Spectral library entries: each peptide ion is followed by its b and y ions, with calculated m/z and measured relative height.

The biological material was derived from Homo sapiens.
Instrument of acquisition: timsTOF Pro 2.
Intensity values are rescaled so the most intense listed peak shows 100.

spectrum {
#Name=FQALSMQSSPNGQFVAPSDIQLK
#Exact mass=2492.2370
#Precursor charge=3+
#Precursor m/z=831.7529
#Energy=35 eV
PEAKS
1245.684	38.5 y11
1117.625	31.3 y10
970.557	46.1 y9
871.488	26.7 y8
806.387	59.5 b7
800.920	100.0 y15++
800.451	88.2 y7
757.404	66.7 y14++
708.878	73.3 y13++
623.346	95.9 y11++
547.287	69.7 b5
460.255	34.4 b4
}

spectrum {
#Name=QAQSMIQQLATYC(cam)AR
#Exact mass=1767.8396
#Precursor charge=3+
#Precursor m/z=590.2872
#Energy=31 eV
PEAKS
1110.536	46.0 y9
982.477	46.9 y8
854.419	42.2 y7
787.377	53.6 b7
741.335	69.2 y6
721.350	26.5 y12++
670.298	72.0 y5
659.318	49.3 b6
569.250	100.0 y4
555.772	53.6 y9++
546.234	42.2 b5
415.194	46.0 b4
}

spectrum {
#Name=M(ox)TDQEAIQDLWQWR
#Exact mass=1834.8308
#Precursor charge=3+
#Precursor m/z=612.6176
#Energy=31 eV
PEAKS
1161.509	29.5 b10
1144.590	15.3 y8
1048.425	13.7 b9
1031.506	12.2 y7
933.398	12.0 b8
903.447	27.9 y6
805.340	22.3 b7
788.420	25.7 y5
692.256	100.0 b6
675.336	65.3 y4
621.218	42.8 b5
516.257	24.7 y7++
492.176	28.1 b4
489.257	57.8 y3
394.714	25.9 y5++
361.198	25.1 y2
}

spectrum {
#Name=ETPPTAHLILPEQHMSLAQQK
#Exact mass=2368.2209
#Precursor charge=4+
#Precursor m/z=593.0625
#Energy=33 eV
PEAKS
942.483	28.4 y8
805.424	27.1 y7
714.380	100.0 b13++
705.364	21.6 y12++
674.383	23.4 y6
648.822	34.1 y11++
587.351	27.3 y5
535.774	41.4 y9++
275.171	2.7 y2
}

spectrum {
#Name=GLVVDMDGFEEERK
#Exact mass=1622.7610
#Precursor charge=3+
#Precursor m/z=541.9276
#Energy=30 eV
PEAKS
1354.594	10.0 y11
1255.526	28.9 y10
1009.458	59.8 y8
894.432	23.4 y7
837.410	43.1 y6
727.335	100.0 y12++
690.342	37.2 y5
677.801	76.6 y11++
628.267	65.7 y10++
615.317	41.8 b6
570.753	15.1 y9++
561.299	79.5 y4
432.257	78.7 y3
}

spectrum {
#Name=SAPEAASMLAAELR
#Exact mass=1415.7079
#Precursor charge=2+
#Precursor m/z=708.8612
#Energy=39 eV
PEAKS
1258.646	23.8 y12
1161.593	47.2 y11
1032.551	97.0 y10
961.514	100.0 y9
890.476	64.3 y8
858.403	18.3 b9
803.444	68.1 y7
745.319	58.3 b8
672.404	100.0 y6
559.320	94.0 y5
527.246	55.8 b6
488.283	86.8 y4
456.209	57.9 b5
417.246	38.3 y3
385.172	46.8 b4
288.203	79.2 y2
}

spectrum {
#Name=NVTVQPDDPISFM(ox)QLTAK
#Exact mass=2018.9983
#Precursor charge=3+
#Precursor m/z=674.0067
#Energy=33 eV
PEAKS
1478.720	35.9 y13
1151.613	43.2 y10
1079.537	45.7 b10
966.453	34.2 b9
941.476	70.5 y8
869.400	100.0 b8
854.444	26.5 y7
707.376	48.7 y6
560.340	45.7 y5
542.293	57.7 b5
432.282	59.4 y4
}

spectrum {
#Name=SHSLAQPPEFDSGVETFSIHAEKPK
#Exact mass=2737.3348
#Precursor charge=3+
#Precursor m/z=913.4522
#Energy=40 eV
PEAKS
1296.585	23.1 b12
1286.674	32.1 y11
1257.629	26.7 y23++
1214.113	59.7 y22++
1209.553	24.4 b11
1157.571	47.1 y21++
1122.053	60.2 y20++
1119.527	70.6 b21++
1058.023	67.9 y19++
1056.584	48.9 y9
1009.497	100.0 y18++
915.421	71.5 b17++
909.515	51.1 y8
822.483	33.9 y7
765.402	39.8 y14++
726.841	58.8 b14++
721.886	56.1 y13++
721.363	52.5 b7
709.399	52.5 y6
693.375	69.7 y12++
624.310	72.4 b6
605.280	56.1 b11++
572.340	59.7 y5
501.303	88.7 y4
496.251	76.9 b5
425.214	53.4 b4
411.745	90.5 y7++
372.261	54.3 y3
}

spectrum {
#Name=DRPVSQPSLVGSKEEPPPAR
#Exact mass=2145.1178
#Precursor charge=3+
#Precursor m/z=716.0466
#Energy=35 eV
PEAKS
1351.733	27.0 b13
1223.638	73.5 b12
1166.616	21.1 y11
1136.606	56.2 b11
1079.584	64.3 b10
1067.548	76.2 y10
1010.527	100.0 y9
980.516	47.6 b9
867.432	61.6 b8
805.413	59.5 b15++
796.426	14.6 y15++
740.891	60.0 b14++
732.396	87.0 y14++
683.347	38.9 b6
555.289	58.4 b5
540.296	87.0 b10++
537.314	90.3 y5
534.278	82.2 y10++
440.262	56.2 y4
398.203	58.9 y7++
333.682	92.4 y6++
}

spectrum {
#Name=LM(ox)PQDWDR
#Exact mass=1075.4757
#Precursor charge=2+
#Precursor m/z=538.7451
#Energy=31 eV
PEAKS
963.399	33.9 y7
816.363	100.0 y6
719.311	35.7 y5
591.252	41.8 y4
476.225	40.4 y3
261.127	27.5 b2
}

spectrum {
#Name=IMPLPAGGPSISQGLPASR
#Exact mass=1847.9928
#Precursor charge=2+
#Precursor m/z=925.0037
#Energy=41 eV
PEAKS
1394.739	86.3 y15
1297.686	20.3 y14
815.437	100.0 y8
737.401	44.4 b8
600.346	92.8 y6
455.269	69.3 b4
245.132	7.8 b2
}

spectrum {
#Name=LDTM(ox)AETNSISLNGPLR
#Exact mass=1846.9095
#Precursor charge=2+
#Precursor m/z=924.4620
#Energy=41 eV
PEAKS
1070.595	79.0 y10
869.520	72.9 y8
756.436	83.4 y7
556.320	76.7 y5
548.238	100.0 b5
}

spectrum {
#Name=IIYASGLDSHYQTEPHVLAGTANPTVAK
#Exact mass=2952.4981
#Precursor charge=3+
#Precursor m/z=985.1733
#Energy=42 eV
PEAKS
1364.172	63.2 y26++
1282.641	100.0 y25++
1247.122	67.4 y24++
1220.101	52.1 b23++
1048.526	56.3 b19++
1042.589	48.4 y11
956.465	66.1 b17++
858.468	34.0 y9
803.433	50.2 y16++
688.388	45.6 y14++
605.329	33.0 b6
515.319	23.3 y5
461.276	79.5 b4
390.239	52.5 b3
}

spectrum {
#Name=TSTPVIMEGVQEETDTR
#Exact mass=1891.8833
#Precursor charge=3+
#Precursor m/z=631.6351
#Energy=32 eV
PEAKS
1034.475	47.1 y9
977.453	100.0 y8
916.444	11.2 b9
896.425	28.1 y16++
878.385	33.9 y7
750.326	41.3 y6
730.380	45.9 b7
647.783	47.5 y11++
621.284	66.1 y5
492.241	65.7 y4
486.256	35.5 b5
}